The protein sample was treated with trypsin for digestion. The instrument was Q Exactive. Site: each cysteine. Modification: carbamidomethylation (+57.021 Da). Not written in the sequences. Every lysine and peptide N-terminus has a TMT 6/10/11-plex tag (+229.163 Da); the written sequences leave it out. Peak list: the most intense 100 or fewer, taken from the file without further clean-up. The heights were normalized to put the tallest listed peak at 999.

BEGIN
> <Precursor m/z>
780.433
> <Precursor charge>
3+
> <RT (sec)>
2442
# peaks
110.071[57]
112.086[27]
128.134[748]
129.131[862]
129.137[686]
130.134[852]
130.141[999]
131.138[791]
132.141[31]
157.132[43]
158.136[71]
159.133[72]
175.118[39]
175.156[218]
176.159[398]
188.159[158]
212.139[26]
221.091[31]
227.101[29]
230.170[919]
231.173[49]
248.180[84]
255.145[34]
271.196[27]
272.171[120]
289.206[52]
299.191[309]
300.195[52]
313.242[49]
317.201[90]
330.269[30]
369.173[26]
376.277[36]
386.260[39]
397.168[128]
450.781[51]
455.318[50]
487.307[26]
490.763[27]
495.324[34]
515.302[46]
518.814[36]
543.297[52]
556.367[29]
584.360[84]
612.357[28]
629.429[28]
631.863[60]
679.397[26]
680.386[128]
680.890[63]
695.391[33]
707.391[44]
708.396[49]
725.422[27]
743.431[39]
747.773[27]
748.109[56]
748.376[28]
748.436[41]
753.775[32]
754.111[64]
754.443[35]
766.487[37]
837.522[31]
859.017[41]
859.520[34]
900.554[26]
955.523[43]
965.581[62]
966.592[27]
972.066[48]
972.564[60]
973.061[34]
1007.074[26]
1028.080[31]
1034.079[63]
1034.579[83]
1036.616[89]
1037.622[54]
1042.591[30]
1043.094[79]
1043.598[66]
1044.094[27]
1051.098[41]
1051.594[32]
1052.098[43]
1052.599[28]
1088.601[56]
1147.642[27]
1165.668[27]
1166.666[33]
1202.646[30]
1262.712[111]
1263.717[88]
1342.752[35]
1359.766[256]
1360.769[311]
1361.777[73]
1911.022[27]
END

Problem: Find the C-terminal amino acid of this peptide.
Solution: The residue is arginine (R).

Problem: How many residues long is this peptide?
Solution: 15 residues long.

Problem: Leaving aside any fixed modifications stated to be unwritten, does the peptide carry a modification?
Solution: Yes; phosphorylation on S1.

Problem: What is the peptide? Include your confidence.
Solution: S[Phospho]PEKPPEAGAAHKPR
Conf.: very high, 99%
Other possibilities: none close

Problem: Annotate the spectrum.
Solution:
175.12: y1+
272.17: y2+
629.43: y3+
766.49: y4+
837.52: y5+
965.58: y7+
1036.62: y8+
518.81: y8++
1165.67: y9+
1262.71: y10+
631.86: y10++
1359.77: y11+
680.39: y11++
859.02: y12++
972.07: y14++
397.17: b1+
490.76: b4++
255.15: y2-NH3+
1147.64: y9-H2O+
1342.75: y11-NH3+
369.17: a1+
747.77: prec-H3PO4+++
584.36: int. PEK
110.07: Imm-H
112.09: Imm-R-NH3
230.17: whole tag
128.13: tag reporter
129.13: tag reporter
129.14: tag reporter
130.13: tag reporter
130.14: tag reporter
131.14: tag reporter
132.14: tag reporter isotope
231.17: whole tag isotope
680.89: y11++ isotope
748.11: prec-H3PO4+++ isotope
859.52: y12++ isotope
966.59: y7+ isotope
972.56: y14++ isotope
973.06: y14++ 2nd isotope
1037.62: y8+ isotope
1166.67: y9+ isotope
1263.72: y10+ isotope
1360.77: y11+ isotope
1361.78: y11+ 2nd isotope

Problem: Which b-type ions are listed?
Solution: b1 and b4.